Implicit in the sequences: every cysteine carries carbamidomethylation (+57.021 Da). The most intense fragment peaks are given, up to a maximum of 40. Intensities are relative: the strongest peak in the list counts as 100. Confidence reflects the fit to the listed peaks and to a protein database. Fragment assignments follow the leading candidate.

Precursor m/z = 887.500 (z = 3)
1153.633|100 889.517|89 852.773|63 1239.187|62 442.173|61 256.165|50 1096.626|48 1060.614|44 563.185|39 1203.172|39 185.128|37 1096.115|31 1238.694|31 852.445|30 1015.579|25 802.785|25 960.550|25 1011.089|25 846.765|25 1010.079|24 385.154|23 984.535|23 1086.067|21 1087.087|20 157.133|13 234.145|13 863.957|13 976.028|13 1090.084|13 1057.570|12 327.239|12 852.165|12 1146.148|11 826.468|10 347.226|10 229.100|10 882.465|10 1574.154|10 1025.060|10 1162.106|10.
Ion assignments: 960.55 y17++; 1010.08 y18++; 1060.61 y19++; 1096.12 y20++; 1153.63 y21++; 1203.17 y22++; 1238.69 y23++; 185.13 b2; 256.17 b3; 157.13 a2; 1096.63 y20++ isotope; 1239.19 y23++ isotope
Best hit: LAAVDATVNQVLASRYGIRGFPTIK (90%)
Modifications: none
Monoisotopic mass: 2659.4810 Da
Cleavages seen: 7 of 24
Protein match: Protein disulfide-isomerase A6 (PDIA6, Q15084)
Residues: 217-241
Organism: Homo sapiens
Order not fixed by the main ion series: L1-A2, N9-K25

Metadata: Species: Homo sapiens. Protease: trypsin. Acquired with HCD fragmentation.